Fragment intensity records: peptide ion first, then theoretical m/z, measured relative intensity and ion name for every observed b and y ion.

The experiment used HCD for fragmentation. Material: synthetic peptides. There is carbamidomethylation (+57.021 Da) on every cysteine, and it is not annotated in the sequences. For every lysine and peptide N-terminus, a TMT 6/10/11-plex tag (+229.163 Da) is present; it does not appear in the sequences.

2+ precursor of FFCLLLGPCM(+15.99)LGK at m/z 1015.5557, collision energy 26
376.276:13% [y1]
377.239:22% [b1]
433.297:20% [y2]
524.307:16% [b2]
546.381:7% [y3]
560.806:1% [y8^2]
684.338:16% [b3]
693.417:3% [y4]
797.422:32% [b4]
827.440:2% [y12^2]
853.447:1% [y5]
910.506:66% [b5]
950.500:32% [y6]
1007.522:99% [y7]
1023.590:100% [b6]
1080.611:33% [b7]
1120.606:25% [y8]
1233.690:8% [y9]
1337.695:1% [b9]
1346.774:4% [y10]
1506.804:4% [y11]
1597.814:2% [b11]
1653.873:3% [y12]
1654.836:3% [b12]

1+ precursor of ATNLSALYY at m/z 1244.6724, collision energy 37
301.207:34% [b1]
345.145:3% [y2]
402.255:31% [b2]
516.298:88% [b3]
629.382:58% [b4]
716.414:100% [b5]
787.451:55% [b6]
900.535:16% [b7]
1063.599:2% [b8]

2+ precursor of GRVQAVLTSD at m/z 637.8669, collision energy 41
134.045:14% [y1]
221.077:43% [y2]
322.124:9% [y3]
371.232:60% [b5^2]
420.766:100% [b6^2]
443.293:8% [b2]
477.308:58% [b7^2]
527.832:19% [b8^2]
542.361:16% [b3]
571.348:9% [b9^2]
670.420:15% [b4]
741.457:57% [b5]
840.525:70% [b6]
953.609:23% [b7]
1054.657:5% [b8]

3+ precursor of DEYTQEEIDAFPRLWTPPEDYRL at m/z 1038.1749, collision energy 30
345.197:9% [b1]
451.266:100% [y3]
474.240:9% [b2]
880.960:64% [y14^2]
1112.542:9% [b16^2]
1331.629:45% [b20^2]
1352.605:27% [b9]

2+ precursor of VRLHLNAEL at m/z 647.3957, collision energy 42
132.102:5% [y1]
329.239:6% [b1]
368.245:38% [b4^2]
424.787:22% [b5^2]
481.809:100% [b6^2]
485.340:10% [b2]
517.327:18% [b7^2]
581.848:10% [b8^2]
598.424:5% [b3]
696.367:2% [y6]
735.483:11% [b4]
848.567:3% [b5]
962.610:4% [b6]
965.553:1% [y8]

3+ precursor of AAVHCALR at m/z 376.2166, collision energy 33
175.119:26% [y1]
260.139:1% [y4^2]
288.203:7% [y2]
301.207:18% [b1]
304.690:9% [b4^2]
328.668:21% [y5^2]
359.240:26% [y3]
372.244:100% [b2]
384.705:6% [b5^2]
413.721:2% [y7^2]
420.223:3% [b6^2]
471.313:85% [b3]
519.271:74% [y4]
608.372:5% [b4]
656.330:12% [y5]
755.398:1% [y6]
826.435:1% [y7]

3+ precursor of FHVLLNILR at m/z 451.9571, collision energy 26
175.119:8% [y1]
257.652:36% [b2^2]
288.203:6% [y2]
307.187:58% [b3^2]
314.711:1% [y5^2]
363.729:34% [b4^2]
371.253:2% [y6^2]
377.239:8% [b1]
401.287:8% [y3]
420.271:8% [b5^2]
477.292:10% [b6^2]
514.298:100% [b2]
515.330:53% [y4]
533.834:3% [b7^2]
613.366:31% [b3]
628.414:77% [y5]
726.450:7% [b4]
741.498:57% [y6]
840.567:5% [y7]

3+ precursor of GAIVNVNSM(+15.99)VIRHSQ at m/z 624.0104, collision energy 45
147.076:11% [y1]
234.108:5% [y2]
287.192:7% [b1]
358.229:59% [b2]
371.167:11% [y3]
471.313:100% [b3]
527.268:8% [y4]
570.381:50% [b4]
640.353:10% [y5]
684.424:54% [b5]
739.421:7% [y6]
783.493:5% [b6]
897.536:1% [b7]